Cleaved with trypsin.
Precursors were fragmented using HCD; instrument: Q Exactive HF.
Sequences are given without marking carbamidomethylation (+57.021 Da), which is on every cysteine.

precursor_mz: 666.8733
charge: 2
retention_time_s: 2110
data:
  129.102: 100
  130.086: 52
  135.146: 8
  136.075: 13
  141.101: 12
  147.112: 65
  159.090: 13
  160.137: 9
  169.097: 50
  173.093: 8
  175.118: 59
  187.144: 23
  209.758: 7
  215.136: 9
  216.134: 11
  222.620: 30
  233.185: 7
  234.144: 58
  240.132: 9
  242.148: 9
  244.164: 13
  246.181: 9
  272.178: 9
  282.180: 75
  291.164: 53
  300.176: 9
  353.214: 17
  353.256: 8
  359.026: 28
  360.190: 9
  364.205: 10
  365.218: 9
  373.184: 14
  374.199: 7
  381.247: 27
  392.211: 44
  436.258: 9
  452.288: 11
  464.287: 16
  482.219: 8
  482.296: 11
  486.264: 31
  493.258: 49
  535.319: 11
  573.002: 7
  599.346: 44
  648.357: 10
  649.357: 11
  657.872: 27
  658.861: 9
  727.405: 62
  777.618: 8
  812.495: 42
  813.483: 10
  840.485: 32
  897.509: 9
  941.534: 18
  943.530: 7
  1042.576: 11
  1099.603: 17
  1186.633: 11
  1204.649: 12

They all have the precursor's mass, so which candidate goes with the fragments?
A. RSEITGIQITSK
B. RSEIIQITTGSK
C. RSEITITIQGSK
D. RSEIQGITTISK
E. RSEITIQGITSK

RSEIIQITTGSK, labeled B. The b and y ion matches total 6 for A, 15 for B, 8 for C, 6 for D and 6 for E.

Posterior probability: 0.99
Fragment assignments: 129.102 = y1-H2O; 130.086 = y1-NH3; 147.112 = y1; 187.144 = internal-IT-CO; 215.136 = internal-IT; 216.134 = y2-H2O; 234.144 = y2; 242.148 = internal-IQ; 291.164 = y3; 364.205 = b6^2; 373.184 = b3; 374.199 = y4-H2O; 392.211 = y4; 486.264 = b4; 493.258 = y5; 599.346 = b5; 657.872 = prec-H2O^2; 727.405 = b6; 812.495 = a7; 840.485 = b7; 941.534 = b8; 943.530 = y9-NH3; 1042.576 = b9; 1099.603 = b10; 1186.633 = b11